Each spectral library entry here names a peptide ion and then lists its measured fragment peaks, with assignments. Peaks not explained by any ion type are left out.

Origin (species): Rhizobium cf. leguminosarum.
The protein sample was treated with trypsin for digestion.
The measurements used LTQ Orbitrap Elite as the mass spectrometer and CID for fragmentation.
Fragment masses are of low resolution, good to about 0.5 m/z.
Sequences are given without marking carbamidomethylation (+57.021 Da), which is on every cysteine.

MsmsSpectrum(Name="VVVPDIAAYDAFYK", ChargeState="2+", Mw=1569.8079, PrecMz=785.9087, mz=[298.0,457.2,623.2,637.2,643.2,686.8,694.3,695.3,765.3,806.3,877.5,878.4,948.3,949.4,1015.4,1061.4,1096.5,1097.6,1273.6,1274.5,1372.6,1373.7], i=[0.099,0.020,0.060,0.867,0.029,0.495,0.035,0.020,0.019,0.065,0.071,0.039,0.180,0.048,0.022,0.036,0.109,0.030,1.000,0.362,0.064,0.030], label=["b3","y3","b6","y11++","y5","y12++","b7","b7 isotope","b8","y6","y7","y7 isotope","y8","y8 isotope","a10","y9","b11-H2O","b11-H2O isotope","y11","y11 isotope","y12","y12 isotope"])
Estimated probability: 99%

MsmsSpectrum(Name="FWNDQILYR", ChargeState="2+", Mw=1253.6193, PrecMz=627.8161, mz=[305.9,334.0,338.0,451.0,554.1,563.1,564.2,619.1,674.1,691.3,692.2,693.2,786.3,804.3,807.2,900.2,917.3,921.3,922.2,1080.3], i=[0.151,0.365,0.256,0.361,0.160,0.131,0.174,0.302,0.051,0.064,0.231,0.047,0.081,0.083,0.185,0.132,0.104,1.000,0.189,0.094], label=["a2","b2","y2","y3","y8++","b4","y4","p-H2O++","b5-NH3","b5","y5","y5 isotope","b6-H2O","b6","y6","b7-NH3","b7","y7","y7 isotope","b8"])
Estimated probability: 99%

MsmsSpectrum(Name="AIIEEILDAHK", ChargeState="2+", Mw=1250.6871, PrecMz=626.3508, mz=[184.9,283.9,298.0,355.0,356.0,427.2,452.0,470.1,471.0,477.6,534.2,538.2,556.2,557.2,565.2,583.2,584.1,590.8,617.3,669.3,670.3,696.4,697.3,782.4,783.4,807.4,825.4,826.3,897.4,898.4,936.4,954.4,955.4,1067.5,1068.5,1105.6,1106.5], i=[0.033,0.072,0.099,0.103,0.029,0.074,0.049,0.319,0.048,0.055,1.000,0.032,0.172,0.037,0.047,0.284,0.088,0.113,0.219,0.169,0.054,0.229,0.059,0.099,0.030,0.078,0.379,0.113,0.085,0.039,0.049,0.492,0.219,0.332,0.202,0.119,0.081], label=["b2","y2","b3","y3","y3 isotope","b4","y4-H2O","y4","y4 isotope","y8++","y9++","b5-H2O","b5","b5 isotope","y5-H2O","y5","y5 isotope","y10++","p-H2O++","b6","b6 isotope","y6","y6 isotope","b7","b7 isotope","y7-H2O","y7","y7 isotope","b8","b8 isotope","y8-H2O","y8","y8 isotope","y9","y9 isotope","b10","b10 isotope"])
Estimated probability: 99%

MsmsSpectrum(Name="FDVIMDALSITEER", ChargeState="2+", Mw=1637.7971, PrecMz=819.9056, mz=[303.9,361.9,433.0,447.1,475.0,534.0,535.0,606.1,629.2,647.2,648.2,721.2,722.2,734.2,735.2,774.1,792.2,793.1,847.3,848.2,887.2,905.3,906.3,918.3,919.4,974.4,992.3,993.3,1033.3,1034.3,1087.4,1146.3,1164.4,1165.4,1206.4,1207.3,1277.5,1278.4], i=[0.061,0.140,0.146,0.057,0.040,0.422,0.084,0.081,0.300,0.236,0.053,0.106,0.044,1.000,0.192,0.055,0.138,0.086,0.270,0.094,0.054,0.413,0.142,0.203,0.055,0.157,0.122,0.087,0.362,0.102,0.127,0.058,0.441,0.173,0.073,0.062,0.117,0.094], label=["y2","b3","y3","a4","b4","y4","y4 isotope","b5","y5-H2O","y5","y5 isotope","b6","b6 isotope","y6","y6 isotope","b7-H2O","b7","b7 isotope","y7","y7 isotope","b8-H2O","b8","b8 isotope","y8","y8 isotope","b9-H2O","b9","b9 isotope","y9","y9 isotope","b10-H2O","y10-H2O","y10","y10 isotope","b11","b11 isotope","y11","y11 isotope"])
Estimated probability: 99%

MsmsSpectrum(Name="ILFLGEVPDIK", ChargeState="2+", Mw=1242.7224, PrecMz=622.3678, mz=[199.0,227.0,260.0,374.1,459.2,472.2,473.0,487.2,488.2,509.2,544.2,565.7,571.3,572.3,613.3,673.3,674.4,700.3,701.2,744.4,757.3,758.3,772.4,773.2,870.4,871.4,984.4,985.5,1017.5,1018.5,1097.6], i=[0.100,0.170,0.089,0.393,0.223,0.493,0.094,0.245,0.038,0.449,0.135,0.050,0.173,0.031,0.097,0.099,0.033,0.182,0.031,0.030,1.000,0.294,0.319,0.104,0.350,0.105,0.106,0.059,0.594,0.275,0.081], label=["a2","b2","y2","b3","a4","y4","y4 isotope","b4","b4 isotope","y9++","b5","y10++","y5","y5 isotope","p-H2O++","b6","b6 isotope","y6","y6 isotope","a7","y7","y7 isotope","b7","b7 isotope","y8","y8 isotope","b9","b9 isotope","y9","y9 isotope","b10"])
Estimated probability: 99%